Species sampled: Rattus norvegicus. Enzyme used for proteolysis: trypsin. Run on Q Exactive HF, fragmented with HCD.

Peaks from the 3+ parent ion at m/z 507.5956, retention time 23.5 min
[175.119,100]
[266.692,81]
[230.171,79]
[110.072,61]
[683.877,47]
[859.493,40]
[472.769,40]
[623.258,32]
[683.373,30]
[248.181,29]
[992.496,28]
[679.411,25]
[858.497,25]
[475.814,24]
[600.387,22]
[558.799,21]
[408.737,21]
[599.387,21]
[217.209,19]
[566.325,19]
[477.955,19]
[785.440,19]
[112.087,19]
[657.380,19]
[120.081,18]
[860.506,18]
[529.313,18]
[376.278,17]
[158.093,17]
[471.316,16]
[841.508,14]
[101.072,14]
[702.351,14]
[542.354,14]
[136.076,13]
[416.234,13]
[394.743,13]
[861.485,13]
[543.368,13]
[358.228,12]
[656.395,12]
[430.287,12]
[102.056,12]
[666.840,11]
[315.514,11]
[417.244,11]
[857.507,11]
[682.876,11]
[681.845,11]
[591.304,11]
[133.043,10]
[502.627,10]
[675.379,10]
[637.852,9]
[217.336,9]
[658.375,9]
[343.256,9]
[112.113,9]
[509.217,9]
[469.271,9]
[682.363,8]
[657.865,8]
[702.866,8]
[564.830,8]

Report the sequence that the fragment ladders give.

The precursor at m/z 507.5956 with charge 3+ has a neutral mass of 1519.765 Da.

Start at 19.018 (water plus a proton) and follow the y series from the C-terminus:
y1 175.119: +156.101 = R
y(n) 509.217: +334.098 = unidentified residues
y(n) 623.258: +114.041 = N
Taking the last y ion from MH+ leaves 897.51 = unidentified residues

b series, N-terminal end first, starting from the mass of a proton (1.007):
b1 358.228: +357.221 = Q with the terminal +229.16
b2 471.316: +113.088 = L/I
b3 542.354: +71.038 = A
b4 656.395: +114.041 = N
b5 785.440: +129.045 = E

Between the cleavages of b 785.440 and y 623.258, by the precursor mass: 113.08 = L/I

Partial sequence: (tmt)-QLANELN<gap 334.098>R. Read L as L or I.

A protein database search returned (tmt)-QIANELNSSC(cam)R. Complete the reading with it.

Gap 334.098 -> SSC(cam) (334.095)
The whole peptide comes to 1519.762 Da, against 1519.765 measured.

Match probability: 99%
Peaks accounted for: imm(Q) 101.072 | imm(E) 102.056 | imm(R-NH3) 112.087 | imm(C(cam)) 133.043 | y1-NH3 158.093 | y1 175.119 | whole tag 230.171 | b1 358.228 | b2 471.316 | y4 509.217 | b3 542.354 | y5 623.258 | b4 656.395 | b5 785.440